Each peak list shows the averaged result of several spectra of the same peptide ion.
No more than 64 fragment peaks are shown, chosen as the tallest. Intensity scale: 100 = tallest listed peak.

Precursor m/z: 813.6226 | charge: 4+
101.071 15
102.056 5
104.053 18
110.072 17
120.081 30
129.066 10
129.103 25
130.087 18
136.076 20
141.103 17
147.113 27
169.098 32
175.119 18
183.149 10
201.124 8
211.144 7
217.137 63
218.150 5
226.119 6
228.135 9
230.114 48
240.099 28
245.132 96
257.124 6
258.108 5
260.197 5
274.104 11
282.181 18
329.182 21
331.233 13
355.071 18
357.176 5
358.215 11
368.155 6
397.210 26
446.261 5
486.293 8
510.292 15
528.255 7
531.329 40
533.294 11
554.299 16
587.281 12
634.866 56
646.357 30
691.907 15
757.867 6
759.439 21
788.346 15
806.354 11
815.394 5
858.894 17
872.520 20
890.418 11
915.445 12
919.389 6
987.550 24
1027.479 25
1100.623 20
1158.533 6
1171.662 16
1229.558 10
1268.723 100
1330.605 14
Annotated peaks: 147.11: y1, 218.15: y2, 331.23: y3, 446.26: y4, 533.29: y5, 890.42: y8, 1027.48: y9, 1229.56: y11, 1330.61: y12, 757.87: y14++, 858.89: y16++, 915.45: y17++, 230.11: b2, 329.18: b3, 806.35: b8, 129.10: y1-H2O, 130.09: y1-NH3, 201.12: y2-NH3, 788.35: b8-H2O, 919.39: b9-H2O, 274.10: internal-SDA, 357.18: internal-VEQ, 101.07: immonium Q, 102.06: immonium E, 104.05: immonium M, 110.07: immonium H
Shortlist:
- TQVMTMGGMVEQQ(deam)LSDAITAMHNQDSDLAK [tentative, 50%]
- TQVMTMGGMVEQ(deam)QLSDAITAMHNQDSDLAK [tentative, 50%]
Same sequence; the site is what is uncertain.
Protein: Phosphate-specific transport system accessory protein PhoU (phoU, P0A9K7); Residues: 23-52; Taxon: Escherichia coli

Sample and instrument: This sample is of Escherichia coli origin. The experiment used HCD for fragmentation.